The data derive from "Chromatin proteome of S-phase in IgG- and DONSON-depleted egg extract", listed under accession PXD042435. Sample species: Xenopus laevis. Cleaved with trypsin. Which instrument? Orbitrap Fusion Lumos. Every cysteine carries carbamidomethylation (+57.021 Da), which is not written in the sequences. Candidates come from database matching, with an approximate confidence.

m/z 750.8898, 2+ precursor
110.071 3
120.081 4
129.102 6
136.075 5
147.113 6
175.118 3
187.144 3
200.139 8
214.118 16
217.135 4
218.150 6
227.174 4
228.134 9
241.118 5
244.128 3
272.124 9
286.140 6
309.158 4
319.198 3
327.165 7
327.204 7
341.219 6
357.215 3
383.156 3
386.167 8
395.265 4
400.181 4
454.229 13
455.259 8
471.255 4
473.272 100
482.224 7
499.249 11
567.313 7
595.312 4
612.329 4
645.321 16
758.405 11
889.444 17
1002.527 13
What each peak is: 147.113 = y1 +K | 218.150 = y2 +A | 319.198 = y3 +T | 473.272 = y5 +PG | 645.321 = y7 +GD | 758.405 = y8 +L | 889.444 = y9 +M | 1002.527 = y10 +L | 272.124 = b3 +GDV | 386.167 = b4 +N | 499.249 = b5 +L | 612.329 = b6 +L | 129.102 = y1-H2O | 200.139 = y2-H2O | 455.259 = y5-H2O | 482.224 = b5-NH3 | 595.312 = b6-NH3 | 244.128 = a3 | 471.255 = a5 | 214.118 = internal-VN | 227.174 = internal-LL | 228.134 = internal-NL | 286.140 = internal-LGD | 327.165 = internal-PGTA | 327.204 = internal-VNL | 341.219 = internal-NLL
Suggested sequence: GDVNLLMLGDPGTAK (high)
Modifications: none; Calculated mass: 1499.7654 Da; Precursor mass error: -0.2 ppm; Share of listed intensity explained: 82%; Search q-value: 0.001; Observed mass: 1499.765 Da; Residues whose order the peaks leave open: G1-V3, G9-D10, P11-G12